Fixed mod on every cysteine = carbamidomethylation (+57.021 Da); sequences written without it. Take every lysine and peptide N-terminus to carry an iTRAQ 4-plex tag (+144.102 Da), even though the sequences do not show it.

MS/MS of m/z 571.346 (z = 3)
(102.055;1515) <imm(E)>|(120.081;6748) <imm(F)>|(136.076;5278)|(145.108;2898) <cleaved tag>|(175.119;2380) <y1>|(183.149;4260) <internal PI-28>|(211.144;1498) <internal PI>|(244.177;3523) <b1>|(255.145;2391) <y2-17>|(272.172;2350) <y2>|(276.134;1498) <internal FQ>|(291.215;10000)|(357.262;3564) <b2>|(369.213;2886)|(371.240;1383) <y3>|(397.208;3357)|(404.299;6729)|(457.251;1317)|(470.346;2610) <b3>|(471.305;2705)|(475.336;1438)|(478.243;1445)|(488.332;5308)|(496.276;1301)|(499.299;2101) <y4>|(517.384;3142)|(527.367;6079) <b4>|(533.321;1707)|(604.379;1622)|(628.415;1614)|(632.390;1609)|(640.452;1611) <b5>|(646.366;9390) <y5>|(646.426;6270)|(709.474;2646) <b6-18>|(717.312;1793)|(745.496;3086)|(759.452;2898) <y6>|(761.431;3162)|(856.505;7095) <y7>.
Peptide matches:
  VLLGLSEPIFQVPR (confidence 99%)
Backbone bonds with an ion: 12 of 13 | Protein: Mitofusin-1 (Mfn1, Q811U4) | Residues: 544-557 | Organism: Mus musculus | Neutral mass: 1711.016 Da | Residues whose order the peaks leave open: S6-E7

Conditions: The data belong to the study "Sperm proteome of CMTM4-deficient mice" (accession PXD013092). The sample was obtained from Mus musculus. The sample: material: sperm; itraq mix: Cmtm4 knockout and wild type. Cleavage enzyme: trypsin. Source instrument: Q Exactive.